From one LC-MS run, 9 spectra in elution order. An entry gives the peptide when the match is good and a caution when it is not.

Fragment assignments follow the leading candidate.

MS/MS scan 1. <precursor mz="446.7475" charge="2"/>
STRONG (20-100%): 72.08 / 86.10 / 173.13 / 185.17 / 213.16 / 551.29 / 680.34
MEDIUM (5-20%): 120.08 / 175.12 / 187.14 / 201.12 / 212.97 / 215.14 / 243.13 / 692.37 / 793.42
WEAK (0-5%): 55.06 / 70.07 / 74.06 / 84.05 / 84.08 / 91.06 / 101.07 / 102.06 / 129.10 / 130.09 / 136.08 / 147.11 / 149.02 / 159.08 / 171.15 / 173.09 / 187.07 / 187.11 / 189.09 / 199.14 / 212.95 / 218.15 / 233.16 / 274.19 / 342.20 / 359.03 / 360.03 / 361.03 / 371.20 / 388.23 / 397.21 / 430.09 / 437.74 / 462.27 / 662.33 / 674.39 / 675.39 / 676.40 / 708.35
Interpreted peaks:
175.12	y1 +R
274.19	y2 +V
388.23	y3 +N
551.29	y4 +Y
680.34	y5 +E
793.42	y6 +L
397.21	y6^2+
213.16	b2 +VL
342.20	b3 +E
371.20	y3-NH3
662.33	y5-H2O
185.17	a2
437.74	parent-H2O^2+
215.14	internal LE-CO
243.13	internal LE
72.08	immonium V
84.05	immonium E-H2O
86.10	immonium L/I
102.06	immonium E
136.08	immonium Y
Ranked matches:
1) VLEYNVR | probable, 95%

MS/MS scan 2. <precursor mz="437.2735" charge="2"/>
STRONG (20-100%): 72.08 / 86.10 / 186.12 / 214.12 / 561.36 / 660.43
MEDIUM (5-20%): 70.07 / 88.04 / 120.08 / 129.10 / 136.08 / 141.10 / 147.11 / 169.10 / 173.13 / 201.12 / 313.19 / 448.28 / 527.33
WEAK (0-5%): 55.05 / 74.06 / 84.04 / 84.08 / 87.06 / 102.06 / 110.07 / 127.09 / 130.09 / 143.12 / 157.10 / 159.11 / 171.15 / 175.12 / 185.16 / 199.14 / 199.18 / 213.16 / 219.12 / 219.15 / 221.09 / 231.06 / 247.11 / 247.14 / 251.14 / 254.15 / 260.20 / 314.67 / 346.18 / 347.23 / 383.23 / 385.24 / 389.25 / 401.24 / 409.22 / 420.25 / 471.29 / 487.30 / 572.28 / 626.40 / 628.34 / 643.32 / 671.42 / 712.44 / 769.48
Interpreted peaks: none
Ranked matches: no peptide assigned

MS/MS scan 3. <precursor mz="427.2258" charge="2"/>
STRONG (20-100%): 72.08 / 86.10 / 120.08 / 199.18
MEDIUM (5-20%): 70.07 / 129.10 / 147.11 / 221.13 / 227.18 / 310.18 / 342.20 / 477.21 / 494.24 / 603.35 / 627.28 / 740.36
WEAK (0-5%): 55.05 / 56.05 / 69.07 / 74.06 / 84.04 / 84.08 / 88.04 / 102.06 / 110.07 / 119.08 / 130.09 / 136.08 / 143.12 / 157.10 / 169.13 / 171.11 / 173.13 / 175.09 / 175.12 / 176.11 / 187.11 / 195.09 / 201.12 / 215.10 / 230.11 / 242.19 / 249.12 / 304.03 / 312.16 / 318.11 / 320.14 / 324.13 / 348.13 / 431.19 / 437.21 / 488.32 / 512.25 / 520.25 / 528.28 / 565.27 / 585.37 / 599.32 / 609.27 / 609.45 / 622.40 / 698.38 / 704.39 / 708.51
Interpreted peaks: none
Ranked matches: no reliable match

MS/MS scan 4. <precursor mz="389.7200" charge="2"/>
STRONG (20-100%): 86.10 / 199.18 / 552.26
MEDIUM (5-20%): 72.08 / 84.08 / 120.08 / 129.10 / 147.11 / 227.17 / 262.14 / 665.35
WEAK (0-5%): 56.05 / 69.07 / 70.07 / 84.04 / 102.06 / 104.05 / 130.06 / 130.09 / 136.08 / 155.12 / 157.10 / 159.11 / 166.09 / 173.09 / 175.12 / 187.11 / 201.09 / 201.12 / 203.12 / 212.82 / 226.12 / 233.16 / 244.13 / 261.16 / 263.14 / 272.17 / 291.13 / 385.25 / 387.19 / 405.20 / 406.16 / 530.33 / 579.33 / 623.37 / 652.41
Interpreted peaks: none
Ranked matches: no reliable match

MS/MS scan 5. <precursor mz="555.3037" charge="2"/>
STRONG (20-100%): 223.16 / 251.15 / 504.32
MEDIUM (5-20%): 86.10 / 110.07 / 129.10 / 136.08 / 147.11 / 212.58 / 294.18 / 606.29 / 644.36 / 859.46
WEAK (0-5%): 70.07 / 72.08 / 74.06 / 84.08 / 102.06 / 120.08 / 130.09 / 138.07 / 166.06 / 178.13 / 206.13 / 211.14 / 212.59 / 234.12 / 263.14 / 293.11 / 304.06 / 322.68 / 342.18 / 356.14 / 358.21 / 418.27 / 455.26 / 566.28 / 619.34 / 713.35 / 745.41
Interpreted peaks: none
Ranked matches: no reliable match

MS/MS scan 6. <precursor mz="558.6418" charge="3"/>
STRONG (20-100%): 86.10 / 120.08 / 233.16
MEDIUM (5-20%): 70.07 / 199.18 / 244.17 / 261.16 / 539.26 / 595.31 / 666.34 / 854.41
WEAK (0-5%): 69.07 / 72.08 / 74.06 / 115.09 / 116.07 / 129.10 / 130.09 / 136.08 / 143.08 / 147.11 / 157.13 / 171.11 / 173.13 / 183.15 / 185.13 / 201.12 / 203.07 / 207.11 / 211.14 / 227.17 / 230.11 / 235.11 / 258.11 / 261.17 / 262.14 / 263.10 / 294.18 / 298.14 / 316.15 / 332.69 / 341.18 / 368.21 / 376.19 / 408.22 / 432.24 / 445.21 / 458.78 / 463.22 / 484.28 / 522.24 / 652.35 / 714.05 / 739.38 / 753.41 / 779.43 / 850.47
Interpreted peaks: none
Ranked matches: unassigned

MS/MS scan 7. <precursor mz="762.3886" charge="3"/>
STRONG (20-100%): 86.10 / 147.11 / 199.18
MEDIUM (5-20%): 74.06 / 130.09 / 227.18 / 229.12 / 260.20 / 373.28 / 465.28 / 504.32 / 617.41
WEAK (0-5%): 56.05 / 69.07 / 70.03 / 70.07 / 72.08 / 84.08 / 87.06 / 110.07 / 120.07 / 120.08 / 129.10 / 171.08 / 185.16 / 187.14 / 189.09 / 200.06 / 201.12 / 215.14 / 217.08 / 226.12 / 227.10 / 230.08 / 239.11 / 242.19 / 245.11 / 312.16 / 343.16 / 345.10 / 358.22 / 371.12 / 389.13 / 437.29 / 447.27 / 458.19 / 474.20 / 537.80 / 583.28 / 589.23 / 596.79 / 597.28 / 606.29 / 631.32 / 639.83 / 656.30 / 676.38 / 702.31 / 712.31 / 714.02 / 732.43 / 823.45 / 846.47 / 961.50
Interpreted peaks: none
Ranked matches: no reliable match

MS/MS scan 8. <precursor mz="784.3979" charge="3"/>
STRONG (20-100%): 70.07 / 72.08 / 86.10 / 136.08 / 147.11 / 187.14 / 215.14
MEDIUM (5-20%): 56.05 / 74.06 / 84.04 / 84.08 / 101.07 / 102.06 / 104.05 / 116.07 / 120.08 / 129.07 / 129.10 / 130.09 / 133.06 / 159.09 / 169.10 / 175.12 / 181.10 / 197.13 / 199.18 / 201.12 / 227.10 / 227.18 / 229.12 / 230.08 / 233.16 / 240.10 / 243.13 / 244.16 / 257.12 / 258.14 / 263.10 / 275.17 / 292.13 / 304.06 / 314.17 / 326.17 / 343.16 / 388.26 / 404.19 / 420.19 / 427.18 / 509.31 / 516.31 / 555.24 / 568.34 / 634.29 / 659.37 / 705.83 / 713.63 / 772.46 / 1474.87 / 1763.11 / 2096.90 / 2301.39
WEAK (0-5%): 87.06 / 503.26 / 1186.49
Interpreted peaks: none
Ranked matches: not identified

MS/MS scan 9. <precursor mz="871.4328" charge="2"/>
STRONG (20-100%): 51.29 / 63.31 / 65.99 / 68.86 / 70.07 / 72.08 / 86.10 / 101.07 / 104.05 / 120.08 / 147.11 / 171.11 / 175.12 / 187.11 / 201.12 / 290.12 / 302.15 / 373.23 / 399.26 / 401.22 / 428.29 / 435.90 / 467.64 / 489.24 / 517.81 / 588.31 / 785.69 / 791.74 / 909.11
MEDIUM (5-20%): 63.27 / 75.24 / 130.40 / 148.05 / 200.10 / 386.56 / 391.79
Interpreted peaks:
147.11	y1 +K
428.29	y4 +PAI
171.11	b2 +GL
302.15	b3 +M
401.22	b4 +V
373.23	a4
201.12	internal VT
290.12	internal ASM
70.07	immonium P
72.08	immonium V
86.10	immonium L/I
104.05	immonium M
120.08	immonium F
Ranked matches:
1) GLMVTNFDASMFPAIK | uncertain, 45%

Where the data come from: The sample is from Cryptococcus neoformans VNI. Conditions of this sample: strain: clinical isolate 2807 (VNI); material: cytoplasmic protein extract of yeast cells; medium: minimal medium. Proteolytic enzyme: trypsin. Spectra were acquired on Q Exactive HF.